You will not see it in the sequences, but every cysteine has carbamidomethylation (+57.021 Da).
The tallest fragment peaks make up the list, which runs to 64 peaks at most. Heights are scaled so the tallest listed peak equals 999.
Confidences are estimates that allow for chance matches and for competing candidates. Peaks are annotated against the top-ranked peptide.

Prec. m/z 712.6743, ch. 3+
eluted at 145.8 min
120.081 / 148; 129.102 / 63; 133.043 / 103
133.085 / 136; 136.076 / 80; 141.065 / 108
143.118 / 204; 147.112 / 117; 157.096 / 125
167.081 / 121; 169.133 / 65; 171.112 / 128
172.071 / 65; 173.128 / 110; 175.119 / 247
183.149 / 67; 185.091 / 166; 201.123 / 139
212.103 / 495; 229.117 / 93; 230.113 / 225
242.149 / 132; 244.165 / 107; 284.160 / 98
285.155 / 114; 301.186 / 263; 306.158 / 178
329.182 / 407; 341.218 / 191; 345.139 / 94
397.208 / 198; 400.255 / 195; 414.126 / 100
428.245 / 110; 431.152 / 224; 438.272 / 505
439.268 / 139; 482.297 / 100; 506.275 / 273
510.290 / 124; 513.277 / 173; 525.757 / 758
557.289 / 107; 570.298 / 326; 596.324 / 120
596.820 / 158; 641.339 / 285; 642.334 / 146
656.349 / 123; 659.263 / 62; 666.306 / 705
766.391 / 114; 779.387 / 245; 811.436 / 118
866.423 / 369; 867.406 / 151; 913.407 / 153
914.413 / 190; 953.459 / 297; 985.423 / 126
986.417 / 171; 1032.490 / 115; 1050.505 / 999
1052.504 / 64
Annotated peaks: 175.12 = y1 +R | 306.16 = y2 +M | 506.28 = y4 +TV | 666.31 = y5 +C | 779.39 = y6 +I | 866.42 = y7 +S | 953.46 = y8 +S | 1050.51 = y9 +P | 525.76 = y9++ | 230.11 = b3 +GTA | 329.18 = b4 +V | 428.25 = b5 +V | 1032.49 = y9-H2O | 141.07 = b2-H2O | 212.10 = b3-H2O | 301.19 = a4 | 400.26 = a5 | 143.12 = internal-AV-CO | 157.10 = internal-PS-CO | 167.08 = internal-PS-H2O | 171.11 = internal-AV | 172.07 = internal-GN | 173.13 = internal-LS-CO | 185.09 = internal-PS | 201.12 = internal-LS | 229.12 = internal-DL | 133.04 = Imm-C(cam)
Match: GTAVVDLSGNGDPSSICTVMR (99%)
PTMs: only the fixed ones
Theoretical neutral mass: 2134.9987 Da
Precursor mass error: +1.1 ppm
Explained intensity: 57%
Species: Homo sapiens
Observed mass: 2135.001 Da

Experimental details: The sample was sourced from Homo sapiens. Sample conditions: material: colorectal tissue, microdissected cells (FFPE); clinical group: adenoma. Enzyme: trypsin. Fragmentation: HCD.